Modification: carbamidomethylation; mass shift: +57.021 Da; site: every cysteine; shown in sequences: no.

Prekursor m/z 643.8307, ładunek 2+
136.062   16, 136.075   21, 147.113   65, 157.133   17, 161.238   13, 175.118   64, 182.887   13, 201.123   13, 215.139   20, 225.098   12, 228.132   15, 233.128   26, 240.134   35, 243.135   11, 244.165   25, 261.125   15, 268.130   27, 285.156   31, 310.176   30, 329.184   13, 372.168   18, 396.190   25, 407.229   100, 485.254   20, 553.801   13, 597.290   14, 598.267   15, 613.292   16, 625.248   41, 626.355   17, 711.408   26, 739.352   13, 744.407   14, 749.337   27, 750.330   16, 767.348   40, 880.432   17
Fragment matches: y1 147.113, y2 310.176, y3 407.229, y6 744.407, b3 268.130, b4 396.190, b7 767.348, b8 880.432, b7-H2O 749.337, a3 240.134, a7 739.352, SH internal 225.098, PY-CO internal 233.128, PY internal 261.125, GVQ internal 285.156, FSH internal 372.168, FSHI internal 485.254, Imm-Y 136.075
Potential peptides: {"[Gln->pyro-Glu]-QGVQFSHIPYK": "99%"}
Modifications: cyclisation to pyroglutamate on the N-terminus
Formula: C61H87N15O16
Calculated monoisotopic mass: 1285.6455 Da
Mass error: +1.0 ppm
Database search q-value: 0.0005
Species: Cupriavidus metallidurans

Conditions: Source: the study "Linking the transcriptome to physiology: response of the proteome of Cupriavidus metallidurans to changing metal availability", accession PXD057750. Material from Cupriavidus metallidurans CH34 was analysed. Conditions of this sample: medium: Tris-buffered mineral salt medium with sodium gluconate. Proteins were subjected to digestion with trypsin. Instrument used: Orbitrap Exploris 480. Fragmentation used: HCD.